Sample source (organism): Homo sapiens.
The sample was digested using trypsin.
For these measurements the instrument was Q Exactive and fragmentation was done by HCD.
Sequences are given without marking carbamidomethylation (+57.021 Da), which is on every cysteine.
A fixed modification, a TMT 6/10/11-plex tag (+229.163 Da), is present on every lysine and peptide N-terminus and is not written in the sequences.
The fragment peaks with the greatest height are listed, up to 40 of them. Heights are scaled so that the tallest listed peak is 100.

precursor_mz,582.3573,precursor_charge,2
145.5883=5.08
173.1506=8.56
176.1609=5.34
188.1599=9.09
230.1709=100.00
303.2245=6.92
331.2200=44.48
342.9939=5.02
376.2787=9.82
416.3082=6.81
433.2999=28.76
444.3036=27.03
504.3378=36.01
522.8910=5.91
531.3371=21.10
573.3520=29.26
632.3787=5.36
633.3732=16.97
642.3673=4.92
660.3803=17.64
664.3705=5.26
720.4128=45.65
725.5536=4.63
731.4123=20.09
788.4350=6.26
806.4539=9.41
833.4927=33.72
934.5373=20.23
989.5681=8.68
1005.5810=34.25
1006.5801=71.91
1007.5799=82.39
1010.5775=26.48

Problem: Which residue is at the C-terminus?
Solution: Lysine, written K.

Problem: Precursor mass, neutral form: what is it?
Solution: M = (m/z − 1.00728) × 2 = 1162.700 Da.

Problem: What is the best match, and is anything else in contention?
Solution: TLSEAGK
Confidence: 0.99

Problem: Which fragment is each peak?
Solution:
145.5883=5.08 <?>
173.1506=8.56 <?>
176.1609=5.34 <?>
188.1599=9.09 <?>
230.1709=100.00 <tag ion>
303.2245=6.92 <a1>
331.2200=44.48 <b1>
342.9939=5.02 <?>
376.2787=9.82 <y1>
416.3082=6.81 <a2>
433.2999=28.76 <y2>
444.3036=27.03 <b2>
504.3378=36.01 <y3>
522.8910=5.91 <?>
531.3371=21.10 <b3>
573.3520=29.26 <precursor-H2O 2+>
632.3787=5.36 <?>
633.3732=16.97 <y4>
642.3673=4.92 <b4-H2O>
660.3803=17.64 <b4>
664.3705=5.26 <?>
720.4128=45.65 <y5>
725.5536=4.63 <?>
731.4123=20.09 <b5>
788.4350=6.26 <b6>
806.4539=9.41 <?>
833.4927=33.72 <y6>
934.5373=20.23 <?>
989.5681=8.68 <?>
1005.5810=34.25 <?>
1006.5801=71.91 <?>
1007.5799=82.39 <?>
1010.5775=26.48 <?>

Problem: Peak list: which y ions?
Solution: y1, y2, y3, y4, y5 and y6.

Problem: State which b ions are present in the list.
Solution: b1, b2, b3, b4, b5 and b6.